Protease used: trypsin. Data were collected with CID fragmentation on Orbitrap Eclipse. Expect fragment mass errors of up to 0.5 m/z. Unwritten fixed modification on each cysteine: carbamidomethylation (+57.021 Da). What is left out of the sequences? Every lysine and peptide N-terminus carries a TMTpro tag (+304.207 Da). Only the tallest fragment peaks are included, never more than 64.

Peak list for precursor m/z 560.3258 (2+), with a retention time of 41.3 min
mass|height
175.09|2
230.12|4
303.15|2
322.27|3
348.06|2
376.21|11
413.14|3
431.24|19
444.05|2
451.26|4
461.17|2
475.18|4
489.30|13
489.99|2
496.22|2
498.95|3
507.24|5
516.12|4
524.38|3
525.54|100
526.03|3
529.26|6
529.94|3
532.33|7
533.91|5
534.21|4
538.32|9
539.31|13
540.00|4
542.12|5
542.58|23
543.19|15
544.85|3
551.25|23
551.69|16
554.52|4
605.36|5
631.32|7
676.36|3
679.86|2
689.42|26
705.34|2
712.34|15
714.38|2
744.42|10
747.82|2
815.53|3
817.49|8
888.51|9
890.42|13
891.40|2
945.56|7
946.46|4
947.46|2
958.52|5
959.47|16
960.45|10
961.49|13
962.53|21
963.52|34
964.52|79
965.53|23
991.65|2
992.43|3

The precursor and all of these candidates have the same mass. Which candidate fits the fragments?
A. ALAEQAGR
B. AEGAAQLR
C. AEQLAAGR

ALAEQAGR, candidate A. Series b and y, matched ions: 11 for A, 4 for B and 7 for C.

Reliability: 0.99
Fragment matches:
175.09  y_1+
303.15  y_3+
376.21  b_1+
431.24  y_4+
489.30  b_2+
532.33  a_3+
543.19  y_5-NH3+
551.25  parent-H2O++
631.32  y_6+
689.42  b_4+
744.42  y_7+
817.49  b_5+
888.51  b_6+
945.56  b_7+
946.46  b_7+ isotope